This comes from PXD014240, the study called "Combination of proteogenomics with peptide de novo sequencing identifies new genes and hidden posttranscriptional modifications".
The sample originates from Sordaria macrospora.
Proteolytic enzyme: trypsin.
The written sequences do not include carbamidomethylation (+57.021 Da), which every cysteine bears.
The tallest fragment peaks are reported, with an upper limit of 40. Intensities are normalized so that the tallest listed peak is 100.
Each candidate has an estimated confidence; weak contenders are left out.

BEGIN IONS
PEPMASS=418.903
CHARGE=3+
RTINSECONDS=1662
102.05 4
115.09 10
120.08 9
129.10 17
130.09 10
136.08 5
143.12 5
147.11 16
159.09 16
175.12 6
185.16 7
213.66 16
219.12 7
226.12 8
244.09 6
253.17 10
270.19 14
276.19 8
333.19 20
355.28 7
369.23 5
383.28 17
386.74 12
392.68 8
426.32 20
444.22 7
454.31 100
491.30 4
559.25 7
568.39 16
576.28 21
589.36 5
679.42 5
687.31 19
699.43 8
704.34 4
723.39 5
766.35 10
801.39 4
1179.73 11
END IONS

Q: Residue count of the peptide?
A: 10 residues long.

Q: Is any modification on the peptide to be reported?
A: Nope.

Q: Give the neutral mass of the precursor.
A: Result 1253.687 Da; calc: (m/z − 1.00728) × 3.

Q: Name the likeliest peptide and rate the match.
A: IRLAPQNEWK
Reliability: 99%
Could also be: none close

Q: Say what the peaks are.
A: 102.05 imm(E), 129.10 y(1)-H2O, 130.09 y(1)-NH3, 147.11 y(1), 159.09 imm(W), 226.12 internal-PQ, 244.09 internal-NE, 253.17 b(2)-NH3, 270.19 b(2), 276.19 b(5)(2+), 333.19 y(2), 355.28 a(3), 383.28 b(3), 392.68 y(6)-NH3(2+), 426.32 a(4), 444.22 y(3)-H2O, 454.31 b(4), 559.25 y(4)-NH3, 576.28 y(4), 679.42 b(6), 687.31 y(5)-NH3, 704.34 y(5), 801.39 y(6)